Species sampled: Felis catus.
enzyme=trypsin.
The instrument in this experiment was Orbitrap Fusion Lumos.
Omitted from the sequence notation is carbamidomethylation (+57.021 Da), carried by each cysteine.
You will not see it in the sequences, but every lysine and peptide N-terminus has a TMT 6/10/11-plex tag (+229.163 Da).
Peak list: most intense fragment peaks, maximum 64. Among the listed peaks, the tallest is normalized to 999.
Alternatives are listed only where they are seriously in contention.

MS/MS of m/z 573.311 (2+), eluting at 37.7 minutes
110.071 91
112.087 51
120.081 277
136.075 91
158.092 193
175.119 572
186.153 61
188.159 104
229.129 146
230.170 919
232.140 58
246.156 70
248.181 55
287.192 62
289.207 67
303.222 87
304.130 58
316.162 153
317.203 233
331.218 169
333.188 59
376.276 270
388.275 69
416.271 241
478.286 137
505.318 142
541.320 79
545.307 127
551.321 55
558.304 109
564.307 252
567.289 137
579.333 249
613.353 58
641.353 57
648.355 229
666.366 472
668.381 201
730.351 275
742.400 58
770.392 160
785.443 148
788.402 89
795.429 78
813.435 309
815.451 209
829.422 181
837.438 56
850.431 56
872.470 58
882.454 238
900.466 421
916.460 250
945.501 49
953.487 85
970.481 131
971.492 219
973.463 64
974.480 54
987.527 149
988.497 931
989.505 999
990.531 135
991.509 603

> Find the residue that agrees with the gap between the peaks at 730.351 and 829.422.
Measured gap 99.071 versus residue mass 99.068: a match to valine (V).

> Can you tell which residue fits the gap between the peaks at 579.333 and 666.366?
The gap comes to 87.033. The residue that fits is serine (S), residue mass 87.032.

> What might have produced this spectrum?
SVYSFSAR - 0.99

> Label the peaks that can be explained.
175.119 [y1]; 246.156 [y2]; 333.188 [y3]; 567.289 [y5]; 730.351 [y6]; 829.422 [y7]; 317.203 [b1]; 416.271 [b2]; 579.333 [b3]; 666.366 [b4]; 813.435 [b5]; 900.466 [b6]; 158.092 [y1-NH3]; 229.129 [y2-NH3]; 316.162 [y3-NH3]; 648.355 [b4-H2O]; 795.429 [b5-H2O]; 882.454 [b6-H2O]; 953.487 [b7-H2O]; 289.207 [a1]; 388.275 [a2]; 785.443 [a5]; 872.470 [a6]; 564.307 [prec-H2O(2+)]; 112.087 [immonium R-NH3]; 120.081 [immonium F]; 136.075 [immonium Y]; 230.170 [tag ion]

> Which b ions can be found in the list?
b1, b2, b3, b4, b5 and b6.

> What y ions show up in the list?
y1, y2, y3, y5, y6 and y7.